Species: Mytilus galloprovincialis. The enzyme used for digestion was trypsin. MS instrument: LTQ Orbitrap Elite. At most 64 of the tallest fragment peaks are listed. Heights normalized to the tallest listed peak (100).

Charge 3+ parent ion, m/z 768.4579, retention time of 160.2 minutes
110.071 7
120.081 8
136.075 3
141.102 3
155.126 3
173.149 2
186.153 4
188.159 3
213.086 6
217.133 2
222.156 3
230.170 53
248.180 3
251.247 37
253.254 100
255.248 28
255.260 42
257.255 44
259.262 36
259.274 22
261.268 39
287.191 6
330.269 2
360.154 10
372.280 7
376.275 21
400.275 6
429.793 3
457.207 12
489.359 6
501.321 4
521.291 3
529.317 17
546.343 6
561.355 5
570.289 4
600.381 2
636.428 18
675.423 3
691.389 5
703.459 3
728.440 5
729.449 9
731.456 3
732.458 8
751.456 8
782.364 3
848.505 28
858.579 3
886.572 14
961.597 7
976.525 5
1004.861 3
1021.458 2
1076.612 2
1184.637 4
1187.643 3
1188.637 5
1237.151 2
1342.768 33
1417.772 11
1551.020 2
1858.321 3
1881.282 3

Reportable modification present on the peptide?
Yes. To be listed: a TMT 6/10/11-plex tag on the N-terminus, a TMT 6/10/11-plex tag on K4 and a TMT 6/10/11-plex tag on K14.

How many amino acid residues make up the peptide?
A total of 14 residues.

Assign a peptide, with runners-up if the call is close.
(tmt)-GIEK(tmt)PPFDLPDFIK(tmt)
Reliability: 99%
Next best: none in contention

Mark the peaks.
230.170: cleaved tag
1342.768: b8
848.505: y5
376.275: y1
636.428: y3
529.317: b3
886.572: b4
457.207: internal PPFD
1417.772: y10
360.154: internal PFD
120.081: immonium F
751.456: y4
372.280: a2
961.597: y6
489.359: y2
400.275: b2
287.191: b1
728.440: b9++
570.289: internal PPFDL
501.321: a3
858.579: a4
1076.612: y7

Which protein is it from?
Splicing factor 3B subunit 2 (MGAL_10B047724, A0A8B6G1S0), residues 168 to 181.

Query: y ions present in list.
y1, y2, y3, y4, y5, y6, y7 and y10.

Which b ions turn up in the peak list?
b1, b2, b3, b4, b8 and b9.

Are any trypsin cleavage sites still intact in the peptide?
Zero missed sites.